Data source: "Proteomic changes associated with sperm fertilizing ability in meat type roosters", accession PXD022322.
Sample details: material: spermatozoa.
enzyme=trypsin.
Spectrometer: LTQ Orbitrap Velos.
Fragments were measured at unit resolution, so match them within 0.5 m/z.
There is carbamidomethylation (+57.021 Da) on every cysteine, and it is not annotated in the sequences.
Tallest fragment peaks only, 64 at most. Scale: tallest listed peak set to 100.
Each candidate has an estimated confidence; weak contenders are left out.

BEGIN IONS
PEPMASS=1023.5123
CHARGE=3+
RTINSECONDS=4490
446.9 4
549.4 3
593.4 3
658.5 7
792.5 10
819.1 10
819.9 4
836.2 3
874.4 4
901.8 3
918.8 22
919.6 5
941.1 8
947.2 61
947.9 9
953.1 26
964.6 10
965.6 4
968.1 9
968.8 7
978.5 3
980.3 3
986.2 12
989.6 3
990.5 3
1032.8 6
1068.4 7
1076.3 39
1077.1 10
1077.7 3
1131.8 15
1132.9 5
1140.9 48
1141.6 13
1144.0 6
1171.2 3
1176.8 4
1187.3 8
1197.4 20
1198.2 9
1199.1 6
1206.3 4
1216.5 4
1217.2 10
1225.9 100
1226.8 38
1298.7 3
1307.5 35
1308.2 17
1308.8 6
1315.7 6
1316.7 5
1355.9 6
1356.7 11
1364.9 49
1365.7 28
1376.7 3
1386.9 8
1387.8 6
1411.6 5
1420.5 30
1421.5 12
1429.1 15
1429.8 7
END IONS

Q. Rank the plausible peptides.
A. {"LVQDYGLESEVAQHLASTYGDKAFEVAK": "almost certain, 99%"}

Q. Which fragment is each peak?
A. y5 = 593.4, y7 = 792.5, y9 = 964.6, y12 = 1315.7, y13 = 1386.9, y15²⁺ = 819.1, y17²⁺ = 918.8, y18²⁺ = 968.1, y19²⁺ = 1032.8, y20²⁺ = 1076.3, y21²⁺ = 1140.9, y22²⁺ = 1197.4, y23²⁺ = 1225.9, y24²⁺ = 1307.5, y25²⁺ = 1364.9, y26²⁺ = 1429.1, y26³⁺ = 953.1, y27³⁺ = 986.2, b25²⁺ = 1376.7, y21-H2O²⁺ = 1131.8, y9 13C = 965.6, y12 13C = 1316.7, y13 13C = 1387.8

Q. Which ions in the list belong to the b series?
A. b25.